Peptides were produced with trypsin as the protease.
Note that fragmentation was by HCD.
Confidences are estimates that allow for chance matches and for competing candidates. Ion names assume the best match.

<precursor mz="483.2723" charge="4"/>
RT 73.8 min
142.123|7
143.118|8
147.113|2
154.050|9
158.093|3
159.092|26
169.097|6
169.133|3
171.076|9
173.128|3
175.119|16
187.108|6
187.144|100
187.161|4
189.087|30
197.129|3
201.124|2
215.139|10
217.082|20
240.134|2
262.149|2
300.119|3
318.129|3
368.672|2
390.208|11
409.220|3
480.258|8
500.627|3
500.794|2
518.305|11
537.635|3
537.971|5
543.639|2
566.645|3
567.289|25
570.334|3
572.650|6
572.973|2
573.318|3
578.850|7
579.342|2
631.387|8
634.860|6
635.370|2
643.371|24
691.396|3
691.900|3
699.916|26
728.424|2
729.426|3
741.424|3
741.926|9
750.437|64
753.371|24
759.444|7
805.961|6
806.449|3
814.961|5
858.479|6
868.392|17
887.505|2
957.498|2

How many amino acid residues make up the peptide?
Its length is 16 residues.

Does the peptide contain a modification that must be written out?
None to report.

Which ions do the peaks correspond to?
175.12 (y1 +R), 262.15 (y2 +S), 390.21 (y3 +Q), 518.31 (y4 +K), 631.39 (y5 +L), 759.44 (y6 +Q), 887.51 (y7 +Q), 500.79 (y8 2+ +L), 578.85 (y9 2+ +R), 643.37 (y10 2+ +E), 699.92 (y11 2+ +I), 750.44 (y12 2+ +T), 500.63 (y12 3+), 814.96 (y13 2+ +E), 543.64 (y13 3+), 858.48 (y14 2+ +S), 572.65 (y14 3+), 215.14 (b2 +TL), 158.09 (y1-NH3), 570.33 (y9-NH3 2+), 634.86 (y10-NH3 2+), 691.40 (y11-NH3 2+), 741.93 (y12-NH3 2+), 805.96 (y13-H2O 2+), 806.45 (y13-NH3 2+), 197.13 (b2-H2O), 187.14 (a2), 173.13 (internal LS-CO), 189.09 (internal SE-CO), 201.12 (internal LS), 217.08 (internal SE), 300.12 (internal SET-H2O), 318.13 (internal SET), 691.90 (y11-NH3 2+ iso1)

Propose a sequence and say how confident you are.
{"TLSETIERLQQLKQSR": 0.99}

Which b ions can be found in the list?
b2.

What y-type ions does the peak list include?
y1, y2, y3, y4, y5, y6, y7, y8, y9, y10, y11, y12, y13 and y14.

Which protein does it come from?
threonine--tRNA ligase (TARS1, A0A9L0SZP2), residues 683 to 698.